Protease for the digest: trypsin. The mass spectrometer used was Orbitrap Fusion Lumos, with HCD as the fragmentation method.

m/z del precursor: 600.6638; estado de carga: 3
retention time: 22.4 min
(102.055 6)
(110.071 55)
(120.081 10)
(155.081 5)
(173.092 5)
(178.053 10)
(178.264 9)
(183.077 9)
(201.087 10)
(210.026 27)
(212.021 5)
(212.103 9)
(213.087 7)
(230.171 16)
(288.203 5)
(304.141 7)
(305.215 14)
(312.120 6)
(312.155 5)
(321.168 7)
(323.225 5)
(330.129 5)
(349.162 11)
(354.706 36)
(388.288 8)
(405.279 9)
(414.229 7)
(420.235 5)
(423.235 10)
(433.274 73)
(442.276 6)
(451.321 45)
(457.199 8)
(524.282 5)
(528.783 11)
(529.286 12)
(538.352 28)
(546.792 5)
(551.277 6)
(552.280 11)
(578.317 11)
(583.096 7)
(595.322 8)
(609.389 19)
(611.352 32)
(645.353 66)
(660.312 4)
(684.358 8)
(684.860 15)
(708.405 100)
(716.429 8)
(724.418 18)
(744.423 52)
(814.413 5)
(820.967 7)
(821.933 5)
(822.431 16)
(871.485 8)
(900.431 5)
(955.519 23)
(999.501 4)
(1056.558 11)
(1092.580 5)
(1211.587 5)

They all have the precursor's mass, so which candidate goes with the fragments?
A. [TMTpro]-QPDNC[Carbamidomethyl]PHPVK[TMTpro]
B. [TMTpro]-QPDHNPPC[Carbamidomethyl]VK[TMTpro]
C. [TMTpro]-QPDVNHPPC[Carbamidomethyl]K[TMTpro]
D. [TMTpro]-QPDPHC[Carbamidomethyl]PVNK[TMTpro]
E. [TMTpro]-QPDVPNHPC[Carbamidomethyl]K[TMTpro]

Chosen: E ([TMTpro]-QPDVPNHPC[Carbamidomethyl]K[TMTpro]). Looking at matched b and y ions, we get 5 for A, 5 for B, 14 for C, 5 for D and 16 for E.

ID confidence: 99%
Peak assignments: y(1) 451.321, y(2) 611.352, y(3) 708.405, y(3)++ 354.706, y(4)++ 423.235, y(6) 1056.558, y(6)++ 528.783, y(7)++ 578.317, y(9)++ 684.358, b(1) 433.274, b(3) 645.353, b(4) 744.423, b(6) 955.519, b(7) 1092.580, b(7)++ 546.792, b(8)++ 595.322, a(1) 405.279, a(4) 716.429, internal-PN 212.103, internal-PD 213.087, internal-PDV 312.155, internal-PNH 349.162, internal-PDVPNH 660.312, imm H 110.071, whole tag 305.215, y(6)++ M+1 529.286